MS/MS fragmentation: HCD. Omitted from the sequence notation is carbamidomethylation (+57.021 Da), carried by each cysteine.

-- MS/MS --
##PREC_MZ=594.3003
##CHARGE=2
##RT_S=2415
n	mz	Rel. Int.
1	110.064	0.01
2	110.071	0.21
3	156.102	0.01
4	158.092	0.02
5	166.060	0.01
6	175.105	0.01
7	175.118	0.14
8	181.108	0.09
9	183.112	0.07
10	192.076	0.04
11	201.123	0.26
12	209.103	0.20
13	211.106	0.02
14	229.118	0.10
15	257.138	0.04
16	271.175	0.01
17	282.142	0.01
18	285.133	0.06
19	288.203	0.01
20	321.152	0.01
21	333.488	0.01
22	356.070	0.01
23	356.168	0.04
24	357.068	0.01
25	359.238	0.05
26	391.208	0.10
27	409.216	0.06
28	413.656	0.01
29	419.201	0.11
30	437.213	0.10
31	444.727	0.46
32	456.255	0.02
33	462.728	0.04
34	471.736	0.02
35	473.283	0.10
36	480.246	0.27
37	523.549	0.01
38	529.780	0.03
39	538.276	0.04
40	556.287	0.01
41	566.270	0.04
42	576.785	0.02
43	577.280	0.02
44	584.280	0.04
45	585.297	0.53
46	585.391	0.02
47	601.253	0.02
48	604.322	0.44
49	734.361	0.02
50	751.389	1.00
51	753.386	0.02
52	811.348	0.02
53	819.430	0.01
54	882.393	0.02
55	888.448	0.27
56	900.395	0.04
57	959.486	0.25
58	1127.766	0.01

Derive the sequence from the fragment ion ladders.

Precursor neutral mass is 1186.586 Da (m/z 594.3003, charge state 2+).

y series, C-terminal end first, starting from the mass of water plus a proton (19.018):
y1 175.118: +156.100 = R
y2 288.203: +113.085 = L/I
y3 359.238: +71.035 = A
y4 473.283: +114.045 = N
y5 604.322: +131.039 = M
y6 751.389: +147.067 = F
y7 888.448: +137.059 = H
y8 959.486: +71.038 = A
Subtract the last y ion from the whole peptide (MH+): 228.11 = maybe D + L/I, or E + V, or M + P; order not shown

b ions read from the N-terminal end; the starting point is a proton (1.007):
b2 229.118: +228.111 = maybe D + L/I, or E + V, or M + P; order not shown
b4 437.213: +208.095 = maybe A + H; order not shown
b5 584.280: +147.067 = F
b ion 900.395: +316.115 = maybe C(+57.02) + R; order not shown
Gap between the last b ion and the whole peptide (MH+, less water): 269.19 = maybe L/I + R; order not shown

What the steps support is <228.111>AHFMNALR; they leave the rest open. L = Leu or Ile.

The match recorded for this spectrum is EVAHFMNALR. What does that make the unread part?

EV weighs 228.111, for the gap of 228.111.
Total: 1186.592 Da calculated, 1186.586 Da from the precursor.

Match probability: 0.99
Assigned peaks:
immonium H 110.071
y1-NH3 158.092
y1 175.118
AH-CO internal 181.108
a2 201.123
AH internal 209.103
b2-H2O 211.106
b2 229.118
HF-CO internal 257.138
y2-NH3 271.175
b3-H2O 282.142
HF internal 285.133
y2 288.203
AHF internal 356.168
y3 359.238
a4 409.216
b4-H2O 419.201
b4 437.213
y7++ 444.727
y4-NH3 456.255
y8-NH3++ 471.736
y4 473.283
y8++ 480.246
y9++ 529.780
a5 556.287
b5-H2O 566.270
b5 584.280
precursor-H2O++ 585.297
y5 604.322
y6-NH3 734.361
y6 751.389
b7-H2O 811.348
b8-H2O 882.393
y7 888.448
b8 900.395
y8 959.486